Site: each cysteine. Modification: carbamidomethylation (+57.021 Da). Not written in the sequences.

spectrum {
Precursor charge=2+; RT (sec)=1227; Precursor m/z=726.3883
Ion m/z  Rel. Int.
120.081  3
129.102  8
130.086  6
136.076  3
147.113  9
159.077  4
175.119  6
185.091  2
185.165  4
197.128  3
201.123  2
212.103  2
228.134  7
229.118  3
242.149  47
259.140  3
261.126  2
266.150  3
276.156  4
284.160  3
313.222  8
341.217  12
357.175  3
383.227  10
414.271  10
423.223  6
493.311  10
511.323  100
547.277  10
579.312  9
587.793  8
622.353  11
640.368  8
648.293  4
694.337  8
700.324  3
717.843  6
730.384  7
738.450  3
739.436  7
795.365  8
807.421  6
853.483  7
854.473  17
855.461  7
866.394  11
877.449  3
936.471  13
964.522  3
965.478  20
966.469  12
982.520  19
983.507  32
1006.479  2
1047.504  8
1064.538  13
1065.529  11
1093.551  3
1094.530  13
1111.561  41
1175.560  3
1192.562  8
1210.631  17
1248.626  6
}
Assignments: y1 +K at 147.113, y4 +PGL at 414.271, y5 +P at 511.323, y6 +Q[Deamidated] at 640.368, y7 +V at 739.436, y9 +ED at 983.507, y10 +Q at 1111.561, y11 +V at 1210.631, b3 +AGI at 242.149, b4 +V at 341.217, y1-H2O at 129.102, y1-NH3 at 130.086, y9-NH3 at 966.469, y10-H2O at 1093.551, y10-NH3 at 1094.530, y10-H2O(2+) at 547.277, b12-NH3 at 1175.560, a4 at 313.222, int VQ[Deamidated]-CO at 201.123, int VQ at 228.134, int VQ[Deamidated] at 229.118, int VQE at 357.175, int VQ[Deamidated]PP at 423.223
Suggested sequence: AGIVQEDVQ[Deamidated]PPGLK [98%]
Modified residues: deamidation on Q9
Monoisotopic mass: 1450.7668 Da
Precursor error: -3.2 ppm
Explained intensity: 57%
Protein's organism: Homo sapiens
Residues whose order the peaks leave open: A1-I3, E6-D7, P11-L13

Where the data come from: The analysed material came from Homo sapiens. Sample details: run type: fraction series; strain: HEK293; material: cells; fraction: 08. The sample was digested using trypsin. The technique used to fragment the peptides was HCD.